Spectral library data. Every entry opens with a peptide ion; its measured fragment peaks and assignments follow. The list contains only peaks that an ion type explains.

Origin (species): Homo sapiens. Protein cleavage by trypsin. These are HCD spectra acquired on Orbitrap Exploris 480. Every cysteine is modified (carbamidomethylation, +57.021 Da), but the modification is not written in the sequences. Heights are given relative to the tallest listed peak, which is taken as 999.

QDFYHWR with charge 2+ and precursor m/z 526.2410
110.071 548 imm. H
120.081 914 imm. F
136.075 999 imm. Y
159.092 101 imm. W
175.119 612 y1
226.083 244 b2-H2O
227.066 141 b2-NH3
244.093 282 b2
301.129 73 YH internal
331.163 105 y4^2
344.169 66 y2-NH3
361.198 657 y2
373.152 117 b3-H2O
391.160 64 b3
404.698 175 y5^2
448.199 81 FYH internal
481.234 80 y3-NH3
498.257 811 y3
517.234 558 precursor-H2O^2
536.210 55 b4-H2O
661.318 548 y4
808.389 496 y5
923.409 334 y6
Confidence: 99%